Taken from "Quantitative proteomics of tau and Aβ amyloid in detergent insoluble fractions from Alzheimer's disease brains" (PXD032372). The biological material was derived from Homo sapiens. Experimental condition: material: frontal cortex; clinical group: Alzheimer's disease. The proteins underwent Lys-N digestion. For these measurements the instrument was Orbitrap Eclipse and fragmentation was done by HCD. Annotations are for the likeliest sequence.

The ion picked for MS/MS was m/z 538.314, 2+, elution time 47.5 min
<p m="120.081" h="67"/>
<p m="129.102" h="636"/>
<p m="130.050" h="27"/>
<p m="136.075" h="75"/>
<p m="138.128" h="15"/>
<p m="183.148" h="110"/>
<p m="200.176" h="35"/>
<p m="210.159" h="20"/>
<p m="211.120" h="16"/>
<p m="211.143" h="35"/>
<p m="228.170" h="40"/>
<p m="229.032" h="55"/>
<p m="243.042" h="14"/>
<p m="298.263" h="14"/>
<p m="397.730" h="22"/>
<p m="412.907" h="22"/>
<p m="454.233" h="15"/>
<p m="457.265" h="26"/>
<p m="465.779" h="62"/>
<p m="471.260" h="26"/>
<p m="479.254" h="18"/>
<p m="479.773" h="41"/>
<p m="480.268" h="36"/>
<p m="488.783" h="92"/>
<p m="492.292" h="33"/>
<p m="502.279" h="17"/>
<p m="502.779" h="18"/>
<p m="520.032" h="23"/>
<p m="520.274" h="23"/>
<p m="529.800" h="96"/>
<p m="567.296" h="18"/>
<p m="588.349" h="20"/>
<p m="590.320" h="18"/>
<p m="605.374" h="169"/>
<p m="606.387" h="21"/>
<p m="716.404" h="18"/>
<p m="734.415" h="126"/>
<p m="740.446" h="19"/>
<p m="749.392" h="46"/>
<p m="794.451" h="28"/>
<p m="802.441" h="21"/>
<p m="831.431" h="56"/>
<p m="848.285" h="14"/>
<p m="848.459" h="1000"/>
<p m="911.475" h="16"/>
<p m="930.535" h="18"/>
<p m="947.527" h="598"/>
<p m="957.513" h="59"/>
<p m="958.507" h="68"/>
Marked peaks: 492.29 -> y4, 605.37 -> y5 +L, 734.42 -> y6 +E, 848.46 -> y7 +N, 947.53 -> y8 +V, 228.17 -> b2 +KV, 471.26 -> b4 +NE, 740.45 -> b6 +LR, 479.77 -> b8++ +AF, 588.35 -> y5-NH3, 716.40 -> y6-H2O, 831.43 -> y7-NH3, 210.16 -> b2-H2O, 211.14 -> b2-NH3, 454.23 -> b4-NH3, 794.45 -> b7-NH3, 397.73 -> b7-NH3++, 200.18 -> a2, 529.80 -> parent-NH3++, 120.08 -> imm F
Call: KVNELRAFV (99%)
Formula: C49H82N14O13
Theoretical neutral mass: 1074.6186 Da
Matched intensity: 61%
Measured neutral mass: 1074.613 Da
Residues the ladder does not order: A7-F8